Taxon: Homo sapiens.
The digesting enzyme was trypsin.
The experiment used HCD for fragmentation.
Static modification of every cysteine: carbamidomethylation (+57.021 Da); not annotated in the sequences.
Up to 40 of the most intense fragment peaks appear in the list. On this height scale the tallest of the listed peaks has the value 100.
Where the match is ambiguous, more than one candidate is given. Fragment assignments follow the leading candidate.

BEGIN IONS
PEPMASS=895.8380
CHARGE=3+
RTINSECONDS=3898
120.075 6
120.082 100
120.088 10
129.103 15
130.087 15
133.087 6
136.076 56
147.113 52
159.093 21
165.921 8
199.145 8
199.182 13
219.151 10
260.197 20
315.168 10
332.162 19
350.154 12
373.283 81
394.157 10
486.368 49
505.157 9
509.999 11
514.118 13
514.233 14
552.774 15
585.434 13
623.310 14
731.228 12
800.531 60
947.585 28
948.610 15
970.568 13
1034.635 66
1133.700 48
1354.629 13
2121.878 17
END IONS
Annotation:
147.113 y1
260.197 y2
373.283 y3
486.368 y4
585.434 y5
800.531 y7
947.585 y8
1034.635 y9
1133.700 y10
129.103 y1-H2O
130.087 y1-NH3
332.162 b3-H2O
199.145 internal-VV
315.168 internal-SQV
350.154 internal-YW
120.082 imm. F
136.076 imm. Y
159.093 imm. W
Best candidate: VSYWSVGETIALFVVSFSQVLLLK [90%]
Mods: none
Formula: C130H201N27O34
Theoretical neutral mass: 2684.4829 Da
Backbone bonds with an ion: 9 of 23
From protein: Transmembrane emp24 domain-containing protein 3 (TMED3, Q9Y3Q3)
Measured neutral mass: 2684.492 Da